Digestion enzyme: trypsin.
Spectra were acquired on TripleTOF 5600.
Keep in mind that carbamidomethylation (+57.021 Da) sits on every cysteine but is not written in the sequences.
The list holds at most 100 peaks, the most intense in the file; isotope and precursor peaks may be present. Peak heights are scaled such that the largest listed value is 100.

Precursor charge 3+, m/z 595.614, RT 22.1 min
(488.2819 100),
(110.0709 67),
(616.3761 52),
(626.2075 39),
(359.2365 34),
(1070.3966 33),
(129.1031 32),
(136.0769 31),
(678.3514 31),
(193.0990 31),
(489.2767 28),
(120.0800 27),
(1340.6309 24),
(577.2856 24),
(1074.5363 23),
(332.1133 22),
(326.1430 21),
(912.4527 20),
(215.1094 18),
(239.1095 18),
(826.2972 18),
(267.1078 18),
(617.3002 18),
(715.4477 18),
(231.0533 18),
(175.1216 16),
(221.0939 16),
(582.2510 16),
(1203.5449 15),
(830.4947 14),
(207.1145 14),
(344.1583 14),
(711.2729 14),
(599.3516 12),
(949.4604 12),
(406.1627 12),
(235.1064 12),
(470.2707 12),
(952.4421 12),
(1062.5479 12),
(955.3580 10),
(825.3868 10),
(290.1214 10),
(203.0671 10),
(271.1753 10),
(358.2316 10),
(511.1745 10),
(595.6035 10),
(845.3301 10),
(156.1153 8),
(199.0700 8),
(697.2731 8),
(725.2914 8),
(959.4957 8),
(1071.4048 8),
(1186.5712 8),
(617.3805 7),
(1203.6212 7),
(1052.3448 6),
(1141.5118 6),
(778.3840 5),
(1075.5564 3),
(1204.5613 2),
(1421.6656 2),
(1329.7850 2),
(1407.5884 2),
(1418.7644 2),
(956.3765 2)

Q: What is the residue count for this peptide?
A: The peptide has 15 residues.

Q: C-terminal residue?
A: R, that is, arginine.

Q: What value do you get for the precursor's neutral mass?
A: 1783.820 Da, obtained as 3 × (m/z − 1.00728).

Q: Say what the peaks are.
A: 488.28 is y4, 110.07 is Imm-H, 616.38 is y5, 359.24 is y3, 1070.40 is b9, 1340.63 is y11, 1074.54 is y9, 332.11 is b3, 267.11 is internal-HE, 715.45 is y6, 175.12 is y1, 582.25 is b5, 599.35 is y5-NH3, 470.27 is y4-H2O, 955.36 is b8, 203.07 is a2, 271.18 is y2-NH3, 358.23 is y6++, 511.17 is internal-HEDE, 959.50 is y8, 1071.40 is b9 isotope, 1186.57 is y10-NH3, 617.38 is y5 isotope

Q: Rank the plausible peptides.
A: DDTIHEDEDVKEAIR [0.99]

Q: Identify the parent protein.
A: Cytochrome b-c1 complex subunit 7 (A0A5F9D4Z5), residues 58 to 72 (shared; other genes: 1).